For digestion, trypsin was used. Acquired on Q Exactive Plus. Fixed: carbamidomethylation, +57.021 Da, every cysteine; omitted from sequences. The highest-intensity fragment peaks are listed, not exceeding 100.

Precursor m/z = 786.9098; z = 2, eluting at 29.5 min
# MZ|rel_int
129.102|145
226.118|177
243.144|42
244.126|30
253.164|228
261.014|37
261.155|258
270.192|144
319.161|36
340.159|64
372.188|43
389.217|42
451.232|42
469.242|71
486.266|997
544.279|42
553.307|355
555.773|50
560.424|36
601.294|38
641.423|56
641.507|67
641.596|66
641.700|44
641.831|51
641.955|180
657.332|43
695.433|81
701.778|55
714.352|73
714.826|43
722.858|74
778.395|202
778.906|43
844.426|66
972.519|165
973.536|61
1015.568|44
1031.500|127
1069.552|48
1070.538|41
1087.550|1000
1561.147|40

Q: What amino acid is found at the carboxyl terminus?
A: It is lysine (K).

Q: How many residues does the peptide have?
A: Residues: 13.

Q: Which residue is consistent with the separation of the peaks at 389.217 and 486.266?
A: It works out to 97.049, which fits proline (P) (residue mass 97.053).

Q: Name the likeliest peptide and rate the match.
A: {"IRPADQYKDPQNK": "99%"}

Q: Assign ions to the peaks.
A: 261.155 y2+ | 389.217 y3+ | 486.266 y4+ | 601.294 y5+ | 270.192 b2+ | 553.307 b5+ | 844.426 b7+ | 972.519 b8+ | 1087.550 b9+ | 544.279 b9++ | 129.102 y1-H2O+ | 243.144 y2-H2O+ | 244.126 y2-NH3+ | 372.188 y3-NH3+ | 469.242 y4-NH3+ | 253.164 b2-NH3+ | 778.395 precursor-NH3++ | 226.118 int(PQ) | 340.159 int(PQN)

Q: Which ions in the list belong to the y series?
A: y2, y3, y4 and y5.

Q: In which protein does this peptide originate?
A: Unconventional myosin-VI (Myo6, Q64331), residues 1153 to 1165.